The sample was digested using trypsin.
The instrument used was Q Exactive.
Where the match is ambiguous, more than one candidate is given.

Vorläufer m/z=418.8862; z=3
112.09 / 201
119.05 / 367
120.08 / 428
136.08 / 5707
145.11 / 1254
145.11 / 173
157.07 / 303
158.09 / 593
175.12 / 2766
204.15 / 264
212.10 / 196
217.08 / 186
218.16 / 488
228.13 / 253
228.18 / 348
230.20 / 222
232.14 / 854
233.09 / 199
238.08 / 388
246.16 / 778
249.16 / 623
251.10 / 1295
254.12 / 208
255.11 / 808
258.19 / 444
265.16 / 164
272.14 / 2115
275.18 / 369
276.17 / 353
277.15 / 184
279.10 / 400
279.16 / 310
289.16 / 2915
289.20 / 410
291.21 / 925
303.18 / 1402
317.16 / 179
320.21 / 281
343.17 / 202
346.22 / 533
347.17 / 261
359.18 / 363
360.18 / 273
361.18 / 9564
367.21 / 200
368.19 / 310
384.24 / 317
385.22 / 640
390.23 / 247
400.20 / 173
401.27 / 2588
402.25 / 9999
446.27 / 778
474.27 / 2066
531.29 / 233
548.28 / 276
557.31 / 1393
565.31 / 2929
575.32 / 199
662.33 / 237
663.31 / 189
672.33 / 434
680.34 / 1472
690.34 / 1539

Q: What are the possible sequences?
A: [+144.1021]-TDLTDYLNR
How sure: near certain

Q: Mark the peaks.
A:
- y1, 175.12
- y2, 289.16
- y3, 402.25
- y4, 565.31
- y5, 680.34
- b1, 246.16
- b2, 361.18
- b3, 474.27
- b4, 575.32
- b5, 690.34
- y1-NH3, 158.09
- y2-NH3, 272.14
- y3-H2O, 384.24
- y3-NH3, 385.22
- y4-NH3, 548.28
- y5-H2O, 662.33
- y5-NH3, 663.31
- b2-H2O, 343.17
- b4-H2O, 557.31
- b5-H2O, 672.33
- a1, 218.16
- a3, 446.27
- TD internal, 217.08
- LN internal, 228.13
- YL-CO internal, 249.16
- DY-CO internal, 251.10
- YL internal, 277.15
- DY internal, 279.10
- immonium R-NH3, 112.09
- immonium Y, 136.08
- whole tag, 145.11

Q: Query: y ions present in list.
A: y1, y2, y3, y4 and y5.